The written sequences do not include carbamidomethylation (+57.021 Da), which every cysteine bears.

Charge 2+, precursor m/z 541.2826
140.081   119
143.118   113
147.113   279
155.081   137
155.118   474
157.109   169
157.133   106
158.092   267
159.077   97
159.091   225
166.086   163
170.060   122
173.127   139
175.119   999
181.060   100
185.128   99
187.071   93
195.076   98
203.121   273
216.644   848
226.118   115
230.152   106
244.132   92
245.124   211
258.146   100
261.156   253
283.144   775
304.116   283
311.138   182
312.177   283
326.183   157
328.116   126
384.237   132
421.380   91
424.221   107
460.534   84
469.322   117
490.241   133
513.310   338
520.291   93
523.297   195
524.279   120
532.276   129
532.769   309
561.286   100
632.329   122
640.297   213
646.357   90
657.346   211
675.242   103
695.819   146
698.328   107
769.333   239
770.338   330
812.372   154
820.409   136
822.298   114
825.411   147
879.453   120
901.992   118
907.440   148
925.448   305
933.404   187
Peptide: RLNICYSR
Match confidence: confident
Molecular formula: C45H76N16O13S
Precursor error: +0.7 ppm
Cleavages seen: 6 of 7
Taxon: Bos taurus
Marked peaks: 175.119 = y1+ +R, 698.328 = y5+, 812.372 = y6+ +N, 925.448 = y7+ +L, 384.237 = b3+ +RLN, 657.346 = b5+ +IC, 820.409 = b6+ +Y, 907.440 = b7+ +S, 157.109 = y1-H2O+, 158.092 = y1-NH3+, 245.124 = y2-NH3+, 879.453 = a7+, 532.276 = precursor-H2O++, 532.769 = precursor-NH3++

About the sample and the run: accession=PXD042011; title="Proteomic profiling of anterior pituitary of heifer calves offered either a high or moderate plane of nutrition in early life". Sample: Bos taurus. Sample details: material: anterior pituitary; time: 21 weeks of age. Peptides were generated by digestion with trypsin. Which instrument and fragmentation? Q Exactive HF and HCD.